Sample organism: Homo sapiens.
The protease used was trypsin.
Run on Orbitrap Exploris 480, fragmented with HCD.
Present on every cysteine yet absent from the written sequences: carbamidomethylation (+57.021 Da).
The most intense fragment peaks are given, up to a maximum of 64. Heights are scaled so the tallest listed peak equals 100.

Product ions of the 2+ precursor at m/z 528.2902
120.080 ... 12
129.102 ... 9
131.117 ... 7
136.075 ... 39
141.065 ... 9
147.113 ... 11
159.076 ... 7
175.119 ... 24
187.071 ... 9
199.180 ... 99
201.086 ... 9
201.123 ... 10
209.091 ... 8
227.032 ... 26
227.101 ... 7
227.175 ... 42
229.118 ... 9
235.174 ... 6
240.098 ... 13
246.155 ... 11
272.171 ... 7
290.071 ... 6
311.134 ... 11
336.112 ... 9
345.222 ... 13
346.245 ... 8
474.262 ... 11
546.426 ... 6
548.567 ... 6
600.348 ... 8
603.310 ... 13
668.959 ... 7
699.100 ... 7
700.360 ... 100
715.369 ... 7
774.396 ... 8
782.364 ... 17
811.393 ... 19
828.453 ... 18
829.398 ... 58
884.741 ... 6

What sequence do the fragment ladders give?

Precursor m/z = 528.2902, charge = 2+, neutral mass = 1054.566 Da.

The y-ion series, read from the C-terminus, with a start of 19.018 (water plus a proton):
y1 175.119: +156.101 = R
y2 246.155: +71.036 = A
y3 345.222: +99.067 = V
y4 474.262: +129.040 = E
y5 603.310: +129.048 = E
y6 700.360: +97.050 = P
y7 829.398: +129.038 = E
Subtracting the last y ion from MH+: 226.18 = maybe L/I + L/I

Reading, N- to C-terminus: <gap 226.18>EPEEVAR (unresolved stretches are given as masses).

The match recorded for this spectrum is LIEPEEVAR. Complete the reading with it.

226.18: LI, 226.168 by calculation
The whole peptide comes to 1054.566 Da, against 1054.566 measured.

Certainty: 99%
Peak labels: 175.119 y1, 246.155 y2, 345.222 y3, 474.262 y4, 603.310 y5, 700.360 y6, 829.398 y7, 227.175 b2, 811.393 y7-H2O, 199.180 a2, 201.123 int. EV-CO, 209.091 int. EP-H2O, 227.101 int. EP, 229.118 int. EV